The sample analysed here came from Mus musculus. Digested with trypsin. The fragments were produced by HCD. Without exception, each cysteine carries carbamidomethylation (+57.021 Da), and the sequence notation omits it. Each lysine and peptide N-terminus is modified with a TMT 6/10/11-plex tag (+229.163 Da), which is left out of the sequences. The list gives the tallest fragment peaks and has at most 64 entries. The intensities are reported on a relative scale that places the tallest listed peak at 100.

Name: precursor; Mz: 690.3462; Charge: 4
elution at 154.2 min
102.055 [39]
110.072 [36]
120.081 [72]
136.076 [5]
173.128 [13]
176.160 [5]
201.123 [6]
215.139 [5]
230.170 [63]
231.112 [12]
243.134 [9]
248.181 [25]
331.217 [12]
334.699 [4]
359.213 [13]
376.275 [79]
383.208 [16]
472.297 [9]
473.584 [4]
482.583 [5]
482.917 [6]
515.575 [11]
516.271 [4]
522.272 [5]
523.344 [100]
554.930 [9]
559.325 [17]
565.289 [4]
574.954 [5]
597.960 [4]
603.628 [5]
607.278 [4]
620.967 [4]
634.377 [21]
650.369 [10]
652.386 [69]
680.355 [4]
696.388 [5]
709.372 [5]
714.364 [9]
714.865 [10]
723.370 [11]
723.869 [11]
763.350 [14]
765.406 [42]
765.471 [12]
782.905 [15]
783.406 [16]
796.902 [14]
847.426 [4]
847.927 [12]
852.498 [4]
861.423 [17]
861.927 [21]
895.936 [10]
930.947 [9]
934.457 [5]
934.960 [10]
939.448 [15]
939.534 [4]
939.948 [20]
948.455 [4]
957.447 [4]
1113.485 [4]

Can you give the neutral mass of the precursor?
(m/z − 1.00728) × 4 = 2757.356 Da.

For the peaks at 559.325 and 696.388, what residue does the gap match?
A gap of 137.063 fits histidine (H), residue mass 137.059.

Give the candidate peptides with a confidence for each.
ELSHS[Phospho]PPRENSFESSLEFK - 95%

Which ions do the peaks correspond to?
102.055: immonium E | 110.072: immonium H | 120.081: immonium F | 173.128: LS-CO internal | 201.123: LS internal | 215.139: LE-CO internal | 230.170: whole tag | 243.134: LE internal | 331.217: a(1) | 359.213: b(1) | 376.275: y(1) | 383.208: b(5)-H3PO4++ | 472.297: b(2) | 523.344: y(2) | 559.325: b(3) | 607.278: b(13)+++ | 634.377: y(3)-H2O | 652.386: y(3) | 696.388: b(4) | 723.370: b(11)-H3PO4++ | 723.869: b(11)-H3PO4++ iso1 | 763.350: b(11)-H2O++ | 765.406: b(5)-H3PO4 | 765.471: y(4) | 796.902: b(12)-H3PO4++ | 852.498: y(5) | 861.423: b(13)-H3PO4++ | 861.927: b(13)-H3PO4++ iso1 | 939.534: y(6) | 948.455: b(15)-H3PO4++

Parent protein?
Serine/arginine repetitive matrix protein 2 (Srrm2, Q8BTI8), residues 1274 to 1292.

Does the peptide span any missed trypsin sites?
The missed-cleavage count is 1, with no cut after R8.

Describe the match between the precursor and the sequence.
Calculation gives m/z 690.3427, hence an error of +5.1 ppm.